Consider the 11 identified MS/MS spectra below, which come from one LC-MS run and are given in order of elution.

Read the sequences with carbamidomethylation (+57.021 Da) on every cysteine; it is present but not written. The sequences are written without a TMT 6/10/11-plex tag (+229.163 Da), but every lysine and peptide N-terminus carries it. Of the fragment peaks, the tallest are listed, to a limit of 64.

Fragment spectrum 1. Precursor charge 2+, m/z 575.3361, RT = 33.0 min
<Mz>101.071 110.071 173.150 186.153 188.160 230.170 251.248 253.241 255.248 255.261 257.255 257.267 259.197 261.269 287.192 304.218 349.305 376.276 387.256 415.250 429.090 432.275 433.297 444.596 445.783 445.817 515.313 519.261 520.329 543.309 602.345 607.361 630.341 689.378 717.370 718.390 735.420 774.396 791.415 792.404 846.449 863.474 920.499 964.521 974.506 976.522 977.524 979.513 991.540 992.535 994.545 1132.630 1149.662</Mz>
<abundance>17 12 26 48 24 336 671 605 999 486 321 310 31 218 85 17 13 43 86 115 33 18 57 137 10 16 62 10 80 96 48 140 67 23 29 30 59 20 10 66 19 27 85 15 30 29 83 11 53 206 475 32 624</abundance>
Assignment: GQQSSGK
Est. probability: 90%
Could also be: none close
Modifications: only the fixed ones; Formula: C42[13C]8H86N12[15N]2O16; Matched intensity: 29%
Fragment ions: 101.071 = imm(Q) | 230.170 = intact tag | 259.197 = a1 | 287.192 = b1 | 376.276 = y1 | 387.256 = a2 | 415.250 = b2 | 433.297 = y2 | 515.313 = a3 | 520.329 = y3 | 543.309 = b3 | 602.345 = a4 | 607.361 = y4 | 630.341 = b4 | 689.378 = a5 | 717.370 = b5 | 718.390 = y5-NH3 | 735.420 = y5 | 774.396 = b6 | 846.449 = y6-NH3 | 863.474 = y6 | 1149.662 = precursor

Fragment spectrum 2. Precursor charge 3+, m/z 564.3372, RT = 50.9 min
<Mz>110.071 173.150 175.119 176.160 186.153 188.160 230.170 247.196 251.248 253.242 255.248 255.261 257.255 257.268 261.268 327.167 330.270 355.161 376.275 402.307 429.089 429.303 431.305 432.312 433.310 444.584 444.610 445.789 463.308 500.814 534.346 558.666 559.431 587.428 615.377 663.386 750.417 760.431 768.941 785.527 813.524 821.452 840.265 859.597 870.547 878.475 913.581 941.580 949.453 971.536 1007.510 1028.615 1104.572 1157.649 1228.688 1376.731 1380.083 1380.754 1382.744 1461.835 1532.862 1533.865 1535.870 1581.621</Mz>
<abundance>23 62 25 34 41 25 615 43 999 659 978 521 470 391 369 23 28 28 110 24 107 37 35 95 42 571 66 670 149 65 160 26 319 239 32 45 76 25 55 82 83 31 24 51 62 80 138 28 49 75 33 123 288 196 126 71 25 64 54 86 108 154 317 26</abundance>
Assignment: KPEGASEASK
Est. probability: 99%
Could also be: none close
Modifications: only the fixed ones; Formula: C65[13C]12H130N15[15N]3O23; Matched intensity: 29%; Protein: Eukaryotic translation initiation factor 3 subunit C (EIF3C, A0A3Q2DS51); Organism: Cyprinodon variegatus
Fragment ions: 230.170 = intact tag | 355.161 = internal-PEGA | 376.275 = y1 | 463.308 = y2 | 534.346 = y3 | 558.666 = precursor-NH3+++ | 559.431 = a1 | 587.428 = b1 | 663.386 = y4 | 750.417 = y5 | 785.527 = a3 | 813.524 = b3 | 821.452 = y6 | 870.547 = b4 | 878.475 = y7 | 913.581 = a5 | 941.580 = b5 | 1007.510 = y8 | 1028.615 = b6 | 1104.572 = y9 | 1157.649 = b7 | 1228.688 = b8

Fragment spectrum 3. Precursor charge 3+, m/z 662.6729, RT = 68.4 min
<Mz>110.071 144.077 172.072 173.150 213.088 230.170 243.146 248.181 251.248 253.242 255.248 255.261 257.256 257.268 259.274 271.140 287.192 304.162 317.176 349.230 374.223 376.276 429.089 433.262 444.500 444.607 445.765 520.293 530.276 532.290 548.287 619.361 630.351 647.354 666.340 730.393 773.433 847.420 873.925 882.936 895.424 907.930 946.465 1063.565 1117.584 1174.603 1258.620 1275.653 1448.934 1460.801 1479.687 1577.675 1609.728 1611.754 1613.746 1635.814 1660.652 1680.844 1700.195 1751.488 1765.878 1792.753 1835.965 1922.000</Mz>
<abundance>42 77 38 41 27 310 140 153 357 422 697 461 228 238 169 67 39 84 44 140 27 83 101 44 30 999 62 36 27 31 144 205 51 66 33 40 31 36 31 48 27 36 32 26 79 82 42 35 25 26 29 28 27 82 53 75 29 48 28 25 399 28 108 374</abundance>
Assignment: GSSSVM(ox)ESWKEER
Est. probability: 90%
Could also be: none close
Modifications: oxidation on M6; Formula: C78[13C]8H138N20[15N]2O29S; Matched intensity: 17%; Protein: GTP cyclohydrolase 1 (A0A3Q2DTT9); Organism: Cyprinodon variegatus
Fragment ions: 230.170 = intact tag | 287.192 = b1 | 304.162 = y2 | 374.223 = b2 | 433.262 = a3 | 520.293 = a4 | 530.276 = b4-H2O | 532.290 = y6++ | 548.287 = b4 | 619.361 = a5 | 647.354 = b5 | 730.393 = b6-CH4SO | 773.433 = y4-NH3 | 946.465 = b8-CH4SO | 1063.565 = y6 | 1174.603 = y7-H2O | 1275.653 = y8-CH4SO | 1635.814 = y12-CH4SO

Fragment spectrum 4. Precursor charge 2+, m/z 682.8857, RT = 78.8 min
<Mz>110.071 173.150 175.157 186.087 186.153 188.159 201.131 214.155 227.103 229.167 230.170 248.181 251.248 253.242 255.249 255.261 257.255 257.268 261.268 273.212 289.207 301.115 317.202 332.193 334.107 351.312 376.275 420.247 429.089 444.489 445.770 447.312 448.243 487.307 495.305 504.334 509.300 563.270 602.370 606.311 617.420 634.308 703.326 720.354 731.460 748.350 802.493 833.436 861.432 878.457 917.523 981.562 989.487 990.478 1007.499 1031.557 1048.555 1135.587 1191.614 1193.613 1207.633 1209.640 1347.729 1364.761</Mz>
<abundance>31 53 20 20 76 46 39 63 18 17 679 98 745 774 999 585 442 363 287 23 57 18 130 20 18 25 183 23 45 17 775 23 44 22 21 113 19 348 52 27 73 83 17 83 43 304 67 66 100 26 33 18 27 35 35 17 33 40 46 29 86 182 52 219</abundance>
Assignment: SMDANLQK
Est. probability: 99%
Could also be: none close
Modifications: only the fixed ones; Formula: C52[13C]8H103N13[15N]2O18S; Matched intensity: 30%; Protein: Plasminogen receptor, C-terminal lysine transmembrane protein (A0A3Q2CWQ9); Organism: Cyprinodon variegatus
Fragment ions: 230.170 = intact tag | 289.207 = a1 | 317.202 = b1 | 376.275 = y1 | 420.247 = a2 | 448.243 = b2 | 487.307 = y2-NH3 | 504.334 = y2 | 563.270 = b3 | 606.311 = a4 | 617.420 = y3 | 634.308 = b4 | 720.354 = a5 | 731.460 = y4 | 748.350 = b5 | 802.493 = y5 | 833.436 = a6 | 861.432 = b6 | 917.523 = y6 | 989.487 = b7 | 1048.555 = y7 | 1364.761 = precursor

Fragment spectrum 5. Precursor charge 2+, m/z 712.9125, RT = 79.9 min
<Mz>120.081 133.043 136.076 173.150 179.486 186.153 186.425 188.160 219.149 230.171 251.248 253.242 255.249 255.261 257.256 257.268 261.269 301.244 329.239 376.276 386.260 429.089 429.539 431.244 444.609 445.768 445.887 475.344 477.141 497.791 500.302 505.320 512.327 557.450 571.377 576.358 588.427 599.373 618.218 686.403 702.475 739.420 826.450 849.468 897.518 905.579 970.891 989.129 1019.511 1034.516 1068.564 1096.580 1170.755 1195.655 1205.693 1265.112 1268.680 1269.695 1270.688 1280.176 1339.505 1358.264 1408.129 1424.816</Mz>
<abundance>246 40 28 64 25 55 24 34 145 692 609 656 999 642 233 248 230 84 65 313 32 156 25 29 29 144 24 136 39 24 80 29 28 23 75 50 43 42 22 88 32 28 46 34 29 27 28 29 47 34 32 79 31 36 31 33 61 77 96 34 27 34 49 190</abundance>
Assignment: VGGGVSYAEK
Est. probability: 90%
Could also be: none close
Modifications: only the fixed ones; Formula: C58[13C]8H107N13[15N]2O19; Matched intensity: 25%
Fragment ions: 136.076 = imm(Y) | 230.171 = intact tag | 301.244 = a1 | 329.239 = b1 | 376.276 = y1 | 386.260 = b2 | 500.302 = b4 | 505.320 = y2 | 571.377 = a5 | 576.358 = y3 | 599.373 = b5 | 686.403 = b6 | 739.420 = y4 | 826.450 = y5 | 849.468 = b7 | 1096.580 = y9 | 1424.816 = precursor

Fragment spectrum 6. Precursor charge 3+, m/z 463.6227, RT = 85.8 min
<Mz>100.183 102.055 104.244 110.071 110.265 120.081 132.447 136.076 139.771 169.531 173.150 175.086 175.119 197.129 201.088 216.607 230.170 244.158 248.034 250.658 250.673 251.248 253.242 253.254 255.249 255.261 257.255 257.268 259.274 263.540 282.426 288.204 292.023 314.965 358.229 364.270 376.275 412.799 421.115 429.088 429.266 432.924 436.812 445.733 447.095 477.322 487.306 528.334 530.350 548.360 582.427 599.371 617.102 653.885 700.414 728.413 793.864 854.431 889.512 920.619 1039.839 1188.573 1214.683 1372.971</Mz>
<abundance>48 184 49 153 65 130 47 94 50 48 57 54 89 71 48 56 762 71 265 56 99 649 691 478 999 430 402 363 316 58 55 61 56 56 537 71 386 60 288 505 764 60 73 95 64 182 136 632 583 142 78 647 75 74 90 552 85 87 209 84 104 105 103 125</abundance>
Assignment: QAVAEIATK
Est. probability: 99%
Could also be: none close
Modifications: only the fixed ones; Formula: C56[13C]8H111N13[15N]2O18; Matched intensity: 39%; Protein: STEAP family member 4 (A0A3Q2FQP2); Organism: Cyprinodon variegatus
Fragment ions: 102.055 = imm(E) | 230.170 = intact tag | 358.229 = b1 | 376.275 = y1 | 429.266 = b2 | 477.322 = y2 | 528.334 = b3 | 530.350 = y3-H2O | 548.360 = y3 | 599.371 = b4 | 700.414 = a5 | 728.413 = b5

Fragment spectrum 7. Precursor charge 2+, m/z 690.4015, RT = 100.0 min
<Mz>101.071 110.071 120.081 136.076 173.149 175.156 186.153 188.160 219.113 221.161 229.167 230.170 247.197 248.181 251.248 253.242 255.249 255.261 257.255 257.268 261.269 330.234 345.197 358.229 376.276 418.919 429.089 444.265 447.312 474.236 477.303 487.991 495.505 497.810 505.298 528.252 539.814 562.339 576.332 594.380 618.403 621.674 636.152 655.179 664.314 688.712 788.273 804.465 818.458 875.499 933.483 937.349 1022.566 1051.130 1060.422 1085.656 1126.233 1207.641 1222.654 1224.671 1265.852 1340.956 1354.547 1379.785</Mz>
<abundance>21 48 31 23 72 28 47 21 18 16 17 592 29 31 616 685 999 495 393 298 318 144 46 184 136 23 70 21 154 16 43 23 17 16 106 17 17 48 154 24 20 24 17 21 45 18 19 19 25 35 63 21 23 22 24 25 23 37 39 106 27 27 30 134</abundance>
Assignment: QFALEDAK
Est. probability: 99%
Could also be: none close
Modifications: only the fixed ones; Formula: C57[13C]8H104N12[15N]2O18; Matched intensity: 28%
Fragment ions: 101.071 = imm(Q) | 120.081 = imm(F) | 230.170 = intact tag | 330.234 = a1 | 358.229 = b1 | 376.276 = y1 | 447.312 = y2 | 477.303 = a2 | 505.298 = b2 | 562.339 = y3 | 576.332 = b3 | 804.465 = y5 | 818.458 = b5 | 875.499 = y6 | 933.483 = b6 | 1022.566 = y7 | 1379.785 = precursor

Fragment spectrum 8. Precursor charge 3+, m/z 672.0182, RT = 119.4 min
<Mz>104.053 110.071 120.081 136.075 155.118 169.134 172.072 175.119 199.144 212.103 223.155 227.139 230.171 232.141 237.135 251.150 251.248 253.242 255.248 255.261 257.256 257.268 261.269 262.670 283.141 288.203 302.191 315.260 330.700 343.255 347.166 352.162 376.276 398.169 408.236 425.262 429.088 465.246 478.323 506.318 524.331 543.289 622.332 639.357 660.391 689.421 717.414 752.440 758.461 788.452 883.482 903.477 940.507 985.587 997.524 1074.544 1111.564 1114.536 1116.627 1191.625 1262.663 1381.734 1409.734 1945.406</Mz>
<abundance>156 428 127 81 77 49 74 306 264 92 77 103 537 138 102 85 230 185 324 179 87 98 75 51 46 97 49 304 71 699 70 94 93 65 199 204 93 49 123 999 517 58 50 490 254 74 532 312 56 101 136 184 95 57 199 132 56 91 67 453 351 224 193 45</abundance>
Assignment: IYPGGADNGGMLDVHLR
Est. probability: 99%
Could also be: none close
Modifications: only the fixed ones; Formula: C85[13C]4H141N24[15N]O26S; Matched intensity: 68%; Protein: Hexose-6-phosphate dehydrogenase (glucose 1-dehydrogenase) (A0A3Q2CHZ9); Organism: Cyprinodon variegatus
Fragment ions: 104.053 = imm(M) | 110.071 = imm(H) | 136.075 = imm(Y) | 172.072 = internal-NG | 175.119 = y1 | 212.103 = internal-PGG | 223.155 = internal-HL-CO | 230.171 = intact tag | 237.135 = internal-VH | 251.150 = internal-HL | 262.670 = y4++ | 283.141 = internal-PGGA | 288.203 = y2 | 315.260 = a1 | 343.255 = b1 | 352.162 = internal-DVH | 398.169 = internal-PGGAD | 408.236 = y3-NH3 | 425.262 = y3 | 465.246 = internal-LDVH | 478.323 = a2 | 506.318 = b2 | 524.331 = y4 | 622.332 = y5-NH3 | 639.357 = y5 | 660.391 = b4 | 689.421 = a5 | 717.414 = b5 | 752.440 = y6 | 788.452 = b6 | 883.482 = y7 | 903.477 = b7 | 940.507 = y8 | 997.524 = y9 | 1074.544 = b9 | 1111.564 = y10 | 1114.536 = b10-NH3

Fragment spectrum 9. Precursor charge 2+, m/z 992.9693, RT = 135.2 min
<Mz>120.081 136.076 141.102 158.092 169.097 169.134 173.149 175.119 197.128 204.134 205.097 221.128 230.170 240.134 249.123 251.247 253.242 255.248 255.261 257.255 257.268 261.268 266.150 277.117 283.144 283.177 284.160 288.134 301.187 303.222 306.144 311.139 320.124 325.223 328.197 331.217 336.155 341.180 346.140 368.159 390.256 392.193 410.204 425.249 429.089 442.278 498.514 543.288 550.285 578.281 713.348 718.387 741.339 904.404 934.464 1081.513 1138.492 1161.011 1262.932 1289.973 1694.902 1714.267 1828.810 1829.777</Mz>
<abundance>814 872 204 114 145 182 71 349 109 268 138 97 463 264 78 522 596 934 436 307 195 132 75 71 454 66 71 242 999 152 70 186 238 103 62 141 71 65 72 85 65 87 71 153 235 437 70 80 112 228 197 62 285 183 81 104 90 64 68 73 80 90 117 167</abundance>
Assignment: TSCYYFSEFEPVAR
Est. probability: 99%
Could also be: none close
Modifications: only the fixed ones; Formula: C88[13C]4H130N19[15N]O27S; Matched intensity: 36%; Protein: CD209 antigen-like protein C (A0A3Q2DIJ8); Organism: Cyprinodon variegatus
Fragment ions: 120.081 = imm(F) | 136.076 = imm(Y) | 158.092 = y1-NH3 | 175.119 = y1 | 230.170 = intact tag | 303.222 = a1 | 328.197 = y3-NH3 | 331.217 = b1 | 390.256 = a2 | 425.249 = y4-NH3 | 442.278 = y4 | 550.285 = a3 | 578.281 = b3 | 713.348 = a4 | 718.387 = y6 | 741.339 = b4 | 904.404 = b5 | 934.464 = y8 | 1081.513 = y9 | 1138.492 = b7

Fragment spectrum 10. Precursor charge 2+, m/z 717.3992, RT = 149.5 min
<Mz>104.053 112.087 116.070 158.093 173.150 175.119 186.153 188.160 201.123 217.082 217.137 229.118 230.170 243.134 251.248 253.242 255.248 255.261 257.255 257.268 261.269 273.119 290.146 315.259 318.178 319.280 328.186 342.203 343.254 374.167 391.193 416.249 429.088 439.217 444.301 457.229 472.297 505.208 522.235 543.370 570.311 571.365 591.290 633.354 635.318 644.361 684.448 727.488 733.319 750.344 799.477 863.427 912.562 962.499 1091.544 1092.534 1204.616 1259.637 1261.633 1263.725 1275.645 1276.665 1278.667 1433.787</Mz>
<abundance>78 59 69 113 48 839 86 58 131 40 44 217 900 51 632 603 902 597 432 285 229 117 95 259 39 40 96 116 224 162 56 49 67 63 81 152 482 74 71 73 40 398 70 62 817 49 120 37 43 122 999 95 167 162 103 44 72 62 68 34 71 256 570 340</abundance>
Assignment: IEVIDIMTDR
Est. probability: 99%
Could also be: none close
Modifications: only the fixed ones; Formula: C59[13C]4H109N14[15N]O20S; Matched intensity: 58%; Protein: Heterogeneous nuclear ribonucleoprotein A1a (A0A3Q2CX48); Organism: Cyprinodon variegatus
Fragment ions: 104.053 = imm(M) | 112.087 = imm(R-NH3) | 158.093 = y1-NH3 | 175.119 = y1 | 201.123 = internal-EV-CO | 217.082 = internal-TD | 229.118 = internal-EV | 230.170 = intact tag | 273.119 = y2-NH3 | 290.146 = y2 | 315.259 = a1 | 328.186 = internal-VID | 342.203 = internal-EVI | 343.254 = b1 | 374.167 = y3-NH3 | 391.193 = y3 | 444.301 = a2 | 457.229 = internal-EVID | 472.297 = b2 | 505.208 = y4-NH3 | 522.235 = y4 | 543.370 = a3 | 571.365 = b3 | 635.318 = y5 | 684.448 = b4 | 733.319 = y6-NH3 | 750.344 = y6 | 799.477 = b5 | 863.427 = y7 | 912.562 = b6 | 962.499 = y8 | 1091.544 = y9 | 1433.787 = precursor

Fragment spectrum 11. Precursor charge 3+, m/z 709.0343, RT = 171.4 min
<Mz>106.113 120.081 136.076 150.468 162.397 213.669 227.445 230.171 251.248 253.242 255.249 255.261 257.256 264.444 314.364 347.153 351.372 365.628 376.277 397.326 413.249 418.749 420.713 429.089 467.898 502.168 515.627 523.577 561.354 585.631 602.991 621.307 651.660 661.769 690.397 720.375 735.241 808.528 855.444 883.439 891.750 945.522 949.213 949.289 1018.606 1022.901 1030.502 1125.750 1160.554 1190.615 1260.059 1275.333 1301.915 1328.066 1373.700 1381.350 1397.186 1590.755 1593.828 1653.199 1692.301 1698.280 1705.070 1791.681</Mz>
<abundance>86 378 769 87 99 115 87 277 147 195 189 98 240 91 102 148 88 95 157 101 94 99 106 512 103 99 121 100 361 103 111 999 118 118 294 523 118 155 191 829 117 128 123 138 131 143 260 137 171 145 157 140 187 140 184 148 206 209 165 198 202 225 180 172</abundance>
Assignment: FEDVYFEYLEGQK
Est. probability: 99%
Could also be: none close
Modifications: only the fixed ones; Formula: C95[13C]8H147N17[15N]2O29; Matched intensity: 40%; Protein: Iron-sulfur clusters transporter ABCB7, mitochondrial (A0A3Q2DCJ0); Organism: Cyprinodon variegatus
Fragment ions: 120.081 = imm(F) | 136.076 = imm(Y) | 230.171 = intact tag | 376.277 = y1 | 561.354 = y3 | 621.307 = b3 | 690.397 = y4 | 720.375 = b4 | 855.444 = a5 | 883.439 = b5 | 1030.502 = b6

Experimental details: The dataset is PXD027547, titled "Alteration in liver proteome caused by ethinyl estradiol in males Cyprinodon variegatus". Taxon: Cyprinodon variegatus. Experimental condition: run type: fraction series; material: liver; sex: male; TMT mix: 5 ethinyl estradiol 100 ng/L pools and 5 solvent control (DMSO) pools; time: 7 days exposure. Digested with trypsin. The peptides were measured on LTQ Orbitrap Elite.